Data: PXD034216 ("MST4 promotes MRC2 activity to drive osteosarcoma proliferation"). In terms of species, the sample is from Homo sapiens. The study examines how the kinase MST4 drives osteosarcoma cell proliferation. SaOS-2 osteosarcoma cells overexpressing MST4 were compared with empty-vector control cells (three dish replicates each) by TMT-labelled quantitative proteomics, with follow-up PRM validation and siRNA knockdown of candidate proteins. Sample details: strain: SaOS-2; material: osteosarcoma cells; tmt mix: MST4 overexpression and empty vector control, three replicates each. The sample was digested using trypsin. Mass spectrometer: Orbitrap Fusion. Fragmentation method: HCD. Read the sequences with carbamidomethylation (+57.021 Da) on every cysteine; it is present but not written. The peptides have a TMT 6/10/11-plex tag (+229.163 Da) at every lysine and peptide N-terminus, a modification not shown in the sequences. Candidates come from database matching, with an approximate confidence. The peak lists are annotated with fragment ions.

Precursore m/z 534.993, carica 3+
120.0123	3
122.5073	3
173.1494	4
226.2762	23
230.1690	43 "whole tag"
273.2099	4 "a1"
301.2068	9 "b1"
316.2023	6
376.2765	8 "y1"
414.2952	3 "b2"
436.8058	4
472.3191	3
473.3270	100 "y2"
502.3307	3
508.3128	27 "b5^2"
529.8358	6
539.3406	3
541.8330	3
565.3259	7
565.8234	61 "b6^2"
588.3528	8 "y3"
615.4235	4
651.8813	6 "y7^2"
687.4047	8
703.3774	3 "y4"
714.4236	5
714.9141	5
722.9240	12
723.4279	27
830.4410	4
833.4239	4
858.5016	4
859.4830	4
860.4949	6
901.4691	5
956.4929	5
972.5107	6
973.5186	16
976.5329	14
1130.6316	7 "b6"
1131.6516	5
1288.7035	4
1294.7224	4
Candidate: ALKEDDPK, very high, 99%
Molecular formula: C63[13C]12H126N13[15N]3O21
Monoisotopic mass: 1601.9597 Da
Explained intensity: 57%
Backbone bonds with an ion: 6 of 7
Source protein: COP9 signalosome complex subunit 2 (COPS2, P61201)
Protein positions: 41-48
Observed mass: 1601.957 Da
Order not fixed by the main ion series: K3-E4